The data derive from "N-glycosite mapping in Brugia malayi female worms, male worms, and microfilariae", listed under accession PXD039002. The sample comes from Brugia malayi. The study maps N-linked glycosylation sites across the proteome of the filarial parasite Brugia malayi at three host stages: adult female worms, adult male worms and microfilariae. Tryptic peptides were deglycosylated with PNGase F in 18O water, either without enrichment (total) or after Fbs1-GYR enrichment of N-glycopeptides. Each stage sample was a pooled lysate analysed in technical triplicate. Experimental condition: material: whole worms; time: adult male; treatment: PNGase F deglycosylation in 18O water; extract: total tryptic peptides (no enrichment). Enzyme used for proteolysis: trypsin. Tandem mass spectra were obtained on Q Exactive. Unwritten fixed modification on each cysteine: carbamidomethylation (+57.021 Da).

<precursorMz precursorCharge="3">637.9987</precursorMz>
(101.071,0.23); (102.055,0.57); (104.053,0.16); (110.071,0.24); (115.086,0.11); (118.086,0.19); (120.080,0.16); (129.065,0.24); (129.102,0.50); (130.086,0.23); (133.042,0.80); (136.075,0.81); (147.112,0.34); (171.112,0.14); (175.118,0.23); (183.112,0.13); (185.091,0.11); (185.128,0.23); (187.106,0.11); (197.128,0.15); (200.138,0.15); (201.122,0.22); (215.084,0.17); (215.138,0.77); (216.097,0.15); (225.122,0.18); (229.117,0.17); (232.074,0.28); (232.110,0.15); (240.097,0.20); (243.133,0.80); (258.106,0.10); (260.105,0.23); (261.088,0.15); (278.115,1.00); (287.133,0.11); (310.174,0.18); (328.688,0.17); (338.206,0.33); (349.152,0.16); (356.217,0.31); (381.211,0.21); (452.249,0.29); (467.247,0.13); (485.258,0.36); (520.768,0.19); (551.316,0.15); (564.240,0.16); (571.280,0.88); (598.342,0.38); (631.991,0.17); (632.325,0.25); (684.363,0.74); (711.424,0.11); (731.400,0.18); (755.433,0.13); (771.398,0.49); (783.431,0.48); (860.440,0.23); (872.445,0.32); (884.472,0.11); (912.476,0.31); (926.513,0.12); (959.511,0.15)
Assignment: LGREDIVEQTGYVAAYK
Reliability: confident, 99%
PTMs: none
Formula: C85H134N22O28
Matched intensity: 42%
Cleavages seen: 12 of 16
From protein: Bm2512 (bma-tppp-1, A0A0J9Y5E9)
Protein positions: 165-181
Measured neutral mass: 1910.974 Da
Matched peaks: 101.071 (immonium Q) | 102.055 (immonium E) | 129.102 (y1-H2O) | 130.086 (y1-NH3) | 136.075 (immonium Y) | 147.112 (y1) | 171.112 (b2) | 287.133 (QTG internal) | 310.174 (y2) | 381.211 (y3) | 452.249 (y4) | 520.768 (b9^2+) | 551.316 (y5) | 571.280 (b5) | 631.991 (precursor-H2O^3+) | 632.325 (precursor-NH3^3+) | 684.363 (b6) | 755.433 (a7) | 771.398 (y7) | 783.431 (b7) | 872.445 (y8) | 912.476 (b8)